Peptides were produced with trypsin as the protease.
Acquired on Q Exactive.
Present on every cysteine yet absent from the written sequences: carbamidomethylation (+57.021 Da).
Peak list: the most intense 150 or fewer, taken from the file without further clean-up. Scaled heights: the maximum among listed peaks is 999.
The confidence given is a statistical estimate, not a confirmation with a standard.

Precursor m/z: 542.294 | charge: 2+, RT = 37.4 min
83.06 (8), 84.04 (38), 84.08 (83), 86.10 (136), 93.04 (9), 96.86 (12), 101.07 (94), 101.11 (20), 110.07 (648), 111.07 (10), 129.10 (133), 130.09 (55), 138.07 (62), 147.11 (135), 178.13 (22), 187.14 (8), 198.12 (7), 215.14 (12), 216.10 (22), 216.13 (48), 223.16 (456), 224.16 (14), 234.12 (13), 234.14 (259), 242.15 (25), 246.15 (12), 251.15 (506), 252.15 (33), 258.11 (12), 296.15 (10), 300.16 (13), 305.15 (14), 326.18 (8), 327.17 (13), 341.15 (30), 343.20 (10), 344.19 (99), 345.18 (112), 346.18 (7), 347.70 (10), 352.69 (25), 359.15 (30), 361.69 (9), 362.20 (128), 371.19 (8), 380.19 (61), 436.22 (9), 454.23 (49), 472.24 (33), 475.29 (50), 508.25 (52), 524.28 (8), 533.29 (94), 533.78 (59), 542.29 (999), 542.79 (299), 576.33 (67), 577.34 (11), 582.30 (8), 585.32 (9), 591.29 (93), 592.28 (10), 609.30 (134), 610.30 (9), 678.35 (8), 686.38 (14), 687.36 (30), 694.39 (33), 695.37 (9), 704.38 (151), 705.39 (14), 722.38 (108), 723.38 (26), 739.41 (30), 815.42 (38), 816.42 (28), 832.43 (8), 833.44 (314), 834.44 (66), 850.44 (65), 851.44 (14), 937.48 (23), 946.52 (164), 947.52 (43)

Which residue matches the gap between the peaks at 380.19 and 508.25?
Difference 128.06, in line with glutamine (Q) (residue mass 128.06).

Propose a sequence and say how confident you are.
HLEQTIQSK
Confidence: 0.99
Alternatives: none

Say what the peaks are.
542.29,parent(2+)
110.07,imm H
251.15,b2
223.16,a2
833.44,y7
542.79,parent(2+) 13C
234.14,y2
946.52,y8
704.38,b6-H2O
86.10,imm L/I
147.11,y1
609.30,b5
129.10,y1-H2O
362.20,y3
345.18,y3-NH3
722.38,b6
344.19,y3-H2O
533.29,parent-H2O(2+)
101.07,imm Q
591.29,b5-H2O
84.08,imm K-NH3
576.33,y5
834.44,y7 13C
850.44,b7
380.19,b3
533.78,parent-H2O(2+) 13C
130.09,y1-NH3
508.25,b4
475.29,y4
216.13,y2-H2O
947.52,y8 13C
84.04,imm E-H2O
815.42,y7-H2O
252.15,b2 13C
472.24,internal LEQT
694.39,a6
341.15,internal EQT-H2O
687.36,y6-NH3
359.15,internal EQT
816.42,y7-H2O 13C
723.38,b6 13C
242.15,internal IQ
352.69,b6-H2O(2+)
937.48,b8
216.10,internal QS
101.11,imm K
305.15,b5(2+)
686.38,y6-H2O
705.39,b6-H2O 13C
851.44,b7 13C
224.16,a2 13C
215.14,internal TI
258.11,internal EQ
577.34,y5 13C
296.15,b5-H2O(2+)
343.20,internal QTI
111.07,imm H 13C
361.69,b6(2+)
610.30,b5 13C
832.43,b7-H2O
371.19,internal LEQ
187.14,internal TI-CO
346.18,y3-NH3 13C

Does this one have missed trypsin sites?
None.

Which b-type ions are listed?
b2, b3, b4, b5, b6, b7 and b8.

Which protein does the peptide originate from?
Fumarate hydratase class II 2 (fumC2, Q51404), residues 160 to 168.

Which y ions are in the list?
y1, y2, y3, y4, y5, y7 and y8.